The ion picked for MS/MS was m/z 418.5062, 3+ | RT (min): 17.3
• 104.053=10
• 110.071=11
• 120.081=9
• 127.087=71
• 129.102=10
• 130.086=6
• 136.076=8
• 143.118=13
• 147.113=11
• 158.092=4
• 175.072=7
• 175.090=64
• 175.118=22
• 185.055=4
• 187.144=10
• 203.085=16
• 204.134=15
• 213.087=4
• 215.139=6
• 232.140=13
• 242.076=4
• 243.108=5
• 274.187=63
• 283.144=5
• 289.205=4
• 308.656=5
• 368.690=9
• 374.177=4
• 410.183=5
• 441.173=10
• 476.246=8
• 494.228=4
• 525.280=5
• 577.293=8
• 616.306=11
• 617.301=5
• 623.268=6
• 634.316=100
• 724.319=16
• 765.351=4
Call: DSGIPDSDHSHS (low, 60%)
Labelled peaks:
- Imm-H, 110.071
- a2, 175.072
- b2-H2O, 185.055
- b3-H2O, 242.076
- y2, 243.108
- y8(2+), 441.173

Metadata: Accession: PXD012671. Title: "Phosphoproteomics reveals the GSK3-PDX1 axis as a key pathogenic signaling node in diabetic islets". Organisms in this study: Homo sapiens and Mus musculus. The sample: material: pancreatic islets. Proteins were proteolysed with trypsin. Acquired on Q Exactive with HCD.